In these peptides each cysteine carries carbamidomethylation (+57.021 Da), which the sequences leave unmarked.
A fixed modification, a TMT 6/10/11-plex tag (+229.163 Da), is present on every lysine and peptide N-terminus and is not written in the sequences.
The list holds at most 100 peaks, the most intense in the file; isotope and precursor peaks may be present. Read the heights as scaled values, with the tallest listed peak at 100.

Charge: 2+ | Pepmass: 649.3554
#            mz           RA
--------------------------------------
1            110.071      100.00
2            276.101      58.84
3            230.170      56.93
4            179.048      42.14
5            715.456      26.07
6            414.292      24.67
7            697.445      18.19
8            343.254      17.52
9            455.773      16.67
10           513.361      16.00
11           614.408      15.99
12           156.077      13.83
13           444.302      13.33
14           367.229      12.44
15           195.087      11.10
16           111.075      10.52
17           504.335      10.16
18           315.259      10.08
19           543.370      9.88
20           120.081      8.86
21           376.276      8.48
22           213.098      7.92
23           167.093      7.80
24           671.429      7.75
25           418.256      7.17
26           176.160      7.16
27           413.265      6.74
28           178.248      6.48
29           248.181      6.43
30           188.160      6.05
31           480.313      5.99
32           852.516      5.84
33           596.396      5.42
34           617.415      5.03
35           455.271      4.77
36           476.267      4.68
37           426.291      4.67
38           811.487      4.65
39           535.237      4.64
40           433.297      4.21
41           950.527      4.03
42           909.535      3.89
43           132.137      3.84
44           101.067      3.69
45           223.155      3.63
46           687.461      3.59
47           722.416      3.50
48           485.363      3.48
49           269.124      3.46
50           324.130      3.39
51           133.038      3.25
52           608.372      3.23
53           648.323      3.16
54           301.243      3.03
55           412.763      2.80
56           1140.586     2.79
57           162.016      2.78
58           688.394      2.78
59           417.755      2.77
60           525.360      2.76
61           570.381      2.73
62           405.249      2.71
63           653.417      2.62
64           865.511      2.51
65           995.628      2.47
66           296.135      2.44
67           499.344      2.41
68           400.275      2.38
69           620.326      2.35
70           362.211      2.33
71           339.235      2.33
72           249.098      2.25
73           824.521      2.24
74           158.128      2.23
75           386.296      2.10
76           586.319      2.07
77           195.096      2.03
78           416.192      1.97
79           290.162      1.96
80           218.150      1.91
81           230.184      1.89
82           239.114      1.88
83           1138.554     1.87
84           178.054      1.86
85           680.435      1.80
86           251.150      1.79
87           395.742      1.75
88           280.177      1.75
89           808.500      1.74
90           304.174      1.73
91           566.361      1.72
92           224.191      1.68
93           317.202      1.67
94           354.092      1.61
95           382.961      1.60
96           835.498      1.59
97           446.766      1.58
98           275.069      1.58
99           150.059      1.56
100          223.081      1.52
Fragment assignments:
179.048  y_1
276.101  y_2
343.254  b_1
414.292  b_2
513.361  b_3
614.408  b_4
715.456  b_5
852.516  b_6
909.535  b_7
455.271  b_7^2
596.396  b_4-18
697.445  b_5-18
417.755  b_6-18^2
315.259  a_1
386.296  a_2
485.363  a_3
687.461  a_5
824.521  a_6
167.093  int HG-28
195.087  int HG
239.114  int TH
296.135  int THG
110.071  Imm-H
230.170  tag ion
111.075  Imm-H+i
Best hit: LAVTTHGLPC
Match probability: 0.90
Alternatives: none
Calculated mass: 1296.7063 Da
Error: -7.7 ppm
Matched intensity: 60%
Protein: Prothrombin (F2, P00734)
Protein positions: 225-234
Neutral mass: 1296.696 Da
Termini: one end was not made by the enzyme

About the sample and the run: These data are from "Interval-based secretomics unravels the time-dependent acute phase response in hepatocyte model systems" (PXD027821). The sample was taken from Homo sapiens. Conditions of this sample: material: secretome (cell culture supernatant). Digestion enzyme: trypsin. Which instrument? Q Exactive.